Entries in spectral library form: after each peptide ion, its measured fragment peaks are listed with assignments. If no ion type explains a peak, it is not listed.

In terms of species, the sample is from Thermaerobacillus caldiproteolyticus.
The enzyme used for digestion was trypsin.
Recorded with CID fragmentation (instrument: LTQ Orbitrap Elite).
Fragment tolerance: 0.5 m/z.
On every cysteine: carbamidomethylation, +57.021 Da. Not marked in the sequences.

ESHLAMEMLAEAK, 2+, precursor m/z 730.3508
218.1 2.6 y(2)
336.1 10.4 b(3)-H2O
347.1 2.2 y(3)
354.1 7.4 b(3)
418.2 7.4 y(4)
439.3 3.0 a(4)
449.2 10.6 b(4)-H2O
450.4 2.0 b(4)-H2O isotope
467.3 8.2 b(4)
468.4 2.8 b(4) isotope
520.2 10.1 b(5)-H2O
531.3 2.6 y(5)
538.3 7.2 b(5)
539.2 2.3 b(5) isotope
622.6 40.6 y(11)++
651.3 4.0 b(6)-H2O
662.3 8.5 y(6)
666.1 8.4 y(12)++
669.3 4.1 b(6)
721.5 100.0 precursor-H2O++
780.3 3.0 b(7)-H2O
791.4 10.7 y(7)
792.4 4.9 y(7) isotope
798.4 2.7 b(7)
922.5 27.4 y(8)
923.5 10.7 y(8) isotope
993.5 48.5 y(9)
994.5 26.1 y(9) isotope
1024.5 3.4 b(9)-H2O
1025.4 2.1 b(9)-H2O isotope
1042.5 4.4 b(9)
1043.6 3.1 b(9) isotope
1095.6 2.2 b(10)-H2O
1106.6 17.0 y(10)
1107.6 9.1 y(10) isotope
1113.5 5.7 b(10)
1114.6 2.7 b(10) isotope
1224.6 3.7 b(11)-H2O
1225.7 3.1 b(11)-H2O isotope
1242.7 4.4 b(11)
Confidence: confident, 99%

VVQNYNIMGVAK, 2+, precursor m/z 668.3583
199.2 3.2 b(2)
218.2 10.2 y(2)
327.2 8.8 b(3)
374.2 21.8 y(4)
424.3 2.6 b(4)-NH3
441.2 3.5 b(4)
448.3 2.8 y(8)++
505.3 28.6 y(5)
506.2 6.6 y(5) isotope
569.4 100.0 y(10)++
587.4 4.9 b(5)-NH3
601.4 3.3 y(6)-NH3
604.3 17.4 b(5)
618.4 15.4 y(6)
619.4 7.8 y(6) isotope
659.7 9.8 precursor-H2O++
701.4 3.8 b(6)-NH3
718.5 2.9 b(6)
732.4 39.9 y(7)
733.4 11.6 y(7) isotope
831.4 10.6 b(7)
895.5 20.8 y(8)
896.4 9.1 y(8) isotope
945.5 4.9 b(8)-NH3
962.6 5.5 b(8)
963.5 2.8 b(8) isotope
1002.6 2.9 b(9)-NH3
1009.6 43.2 y(9)
1010.5 18.7 y(9) isotope
1101.5 10.5 b(10)-NH3
1102.6 6.5 b(10)-NH3 isotope
1118.6 18.1 b(10)
1119.7 8.3 b(10) isotope
1137.6 30.5 y(10)
1138.6 16.1 y(10) isotope
Confidence: confident, 99%

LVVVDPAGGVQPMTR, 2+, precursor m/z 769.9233
312.2 13.2 b(3)
411.2 8.0 b(4)
504.2 41.0 y(4)
505.2 14.9 y(4) isotope
507.3 14.3 y(10)++
526.3 33.8 b(5)
527.3 6.4 b(5) isotope
595.3 4.0 a(6)
605.4 3.8 b(6)-H2O
632.3 25.2 y(5)
633.3 9.0 y(5) isotope
664.1 39.6 y(13)++
694.4 8.0 b(7)
731.5 6.1 y(6)
751.5 16.3 b(8)
761.0 9.4 precursor-H2O++
788.3 12.5 y(7)
789.4 3.4 y(7) isotope
808.5 5.0 b(9)
845.4 12.9 y(8)
846.4 5.8 y(8) isotope
907.5 12.9 b(10)
908.5 8.8 b(10) isotope
916.5 10.1 y(9)
917.4 4.9 y(9) isotope
1013.6 100.0 y(10)
1014.6 57.7 y(10) isotope
1035.6 28.2 b(11)
1036.6 13.7 b(11) isotope
1128.5 47.3 y(11)
1129.5 21.3 y(11) isotope
1227.7 16.1 y(12)
1228.7 12.6 y(12) isotope
1326.6 3.7 y(13)
Confidence: confident, 99%

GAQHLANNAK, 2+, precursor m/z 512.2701
218.1 8.3 y(2)
229.2 5.8 a(3)
332.1 16.1 y(3)
366.2 21.9 a(4)
384.5 59.8 y(7)++
394.1 38.1 b(4)
395.1 8.6 b(4) isotope
439.7 88.1 b(9)++
446.2 28.8 y(4)
447.2 5.3 y(4) isotope
489.2 12.0 b(5)-H2O
490.3 18.6 b(5)-NH3
500.3 7.6 y(5)-NH3
507.2 14.6 b(5)
517.3 25.4 y(5)
550.3 5.4 a(6)
578.3 23.1 b(6)
579.3 7.6 b(6) isotope
630.3 100.0 y(6)
631.3 23.4 y(6) isotope
692.4 10.9 b(7)
693.4 5.3 b(7) isotope
750.4 7.2 y(7)-NH3
767.4 91.0 y(7)
768.4 27.0 y(7) isotope
806.4 10.8 b(8)
807.5 4.9 b(8) isotope
860.4 9.5 b(9)-NH3
877.4 32.2 b(9)
895.5 5.0 y(8)
Confidence: confident, 99%